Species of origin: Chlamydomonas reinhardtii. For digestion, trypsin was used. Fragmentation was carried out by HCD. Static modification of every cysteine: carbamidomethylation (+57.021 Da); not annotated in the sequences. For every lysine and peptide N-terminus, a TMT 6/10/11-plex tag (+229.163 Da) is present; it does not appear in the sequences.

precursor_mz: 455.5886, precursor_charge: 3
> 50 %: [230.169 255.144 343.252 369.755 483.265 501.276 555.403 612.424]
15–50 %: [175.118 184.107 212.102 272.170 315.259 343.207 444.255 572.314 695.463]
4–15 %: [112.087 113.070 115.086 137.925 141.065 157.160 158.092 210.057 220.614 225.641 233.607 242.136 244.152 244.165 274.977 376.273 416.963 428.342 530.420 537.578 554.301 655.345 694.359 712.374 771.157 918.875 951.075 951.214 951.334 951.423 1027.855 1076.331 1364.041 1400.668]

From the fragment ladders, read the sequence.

The neutral mass of the precursor (m/z 455.5886, 3+) is 1363.744 Da.

The y series is read from the C-terminus and starts from water plus a proton (19.018):
y1 175.118: +156.100 = R
y2 272.170: +97.052 = P
y3 343.207: +71.037 = A
y4 444.255: +101.048 = T
y5 501.276: +57.021 = G
y6 572.314: +71.038 = A
Intact peptide (MH+) less the final y ion: 792.44 = an unread stretch

From a start of one proton (1.007), the b ions read from the N-terminal end:
b1 343.252: +342.245 = L/I with the terminal +229.16
b3 555.403: +212.151 = a gap, perhaps L/I + V
b4 612.424: +57.021 = G

From b 612.424, y 572.314 and the neutral mass: 181.02 = T(+79.97)

Putting the steps together: L(212.151 Da)GT(ph)AGTAPR. This is not a full sequence. Mass does not tell L from I, so L stands for either.

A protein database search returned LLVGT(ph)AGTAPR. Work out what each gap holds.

212.151 = LV (calculated 212.152)
Total: 1363.743 Da calculated, 1363.744 Da from the precursor.

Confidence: confident
Peak labels:
mz,ion
112.087,imm(R-NH3)
158.092,y1-NH3
175.118,y1
230.169,whole tag
242.136,y5-H2O++
255.144,y2-NH3
272.170,y2
315.259,a1
343.207,y3
343.252,b1
428.342,a2
444.255,y4
483.265,y5-H2O
501.276,y5
554.301,y6-H2O
555.403,b3
572.314,y6
612.424,b4
655.345,y7-H3PO4
695.463,b5-H3PO4
712.374,y8-H3PO4